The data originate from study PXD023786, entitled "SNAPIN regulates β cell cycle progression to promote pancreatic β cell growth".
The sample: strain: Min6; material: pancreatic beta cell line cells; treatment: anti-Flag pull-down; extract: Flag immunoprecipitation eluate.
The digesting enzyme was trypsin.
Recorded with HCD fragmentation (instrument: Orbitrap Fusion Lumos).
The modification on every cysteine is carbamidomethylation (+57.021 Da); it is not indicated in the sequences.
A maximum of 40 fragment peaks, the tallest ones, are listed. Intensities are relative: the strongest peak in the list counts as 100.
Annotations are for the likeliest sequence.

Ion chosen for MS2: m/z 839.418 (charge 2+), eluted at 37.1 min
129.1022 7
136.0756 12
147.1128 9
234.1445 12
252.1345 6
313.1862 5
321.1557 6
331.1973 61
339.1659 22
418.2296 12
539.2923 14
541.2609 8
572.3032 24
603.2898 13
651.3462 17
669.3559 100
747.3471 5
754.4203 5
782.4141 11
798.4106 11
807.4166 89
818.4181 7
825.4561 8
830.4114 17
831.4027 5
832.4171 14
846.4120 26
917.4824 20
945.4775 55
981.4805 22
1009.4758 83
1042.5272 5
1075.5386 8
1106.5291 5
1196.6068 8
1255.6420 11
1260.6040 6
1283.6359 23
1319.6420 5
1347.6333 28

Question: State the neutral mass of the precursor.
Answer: The expression (m/z − 1.00728) × 2 evaluates to 1676.821 Da.

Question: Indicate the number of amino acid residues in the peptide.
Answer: 16 residues.

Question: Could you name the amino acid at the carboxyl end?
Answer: That is lysine (K).

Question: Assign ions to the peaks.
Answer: 147.1128 y(1), 234.1445 y(2), 331.1973 y(3), 418.2296 y(4), 572.3032 y(6), 669.3559 y(7), 832.4171 y(8), 1075.5386 y(11), 603.2898 b(5), 747.3471 b(7), 846.4120 b(8), 1009.4758 b(9), 1106.5291 b(10), 1260.6040 b(12), 1347.6333 b(13), 129.1022 y(1)-H2O, 313.1862 y(3)-H2O, 651.3462 y(7)-H2O, 539.2923 b(5)-CH4SO, 782.4141 b(8)-CH4SO, 945.4775 b(9)-CH4SO, 1042.5272 b(10)-CH4SO, 1196.6068 b(12)-CH4SO, 1283.6359 b(13)-CH4SO, 818.4181 a(8), 981.4805 a(9), 1319.6420 a(13), 807.4166 prec-CH4SO++, 830.4114 prec-H2O++, 252.1345 int. PPG, 339.1659 int. PPGS, 136.0756 imm(Y)

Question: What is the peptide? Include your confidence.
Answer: RAM[Oxidation]LDSGVYPPGSPSK (99%)

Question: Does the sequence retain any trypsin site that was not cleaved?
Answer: Missed sites: 1, after R1.

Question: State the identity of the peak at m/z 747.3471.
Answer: The ion observed at m/z 747.3471 is b(7). It represents the first 7 residues (RAMLDSG), charge 1+.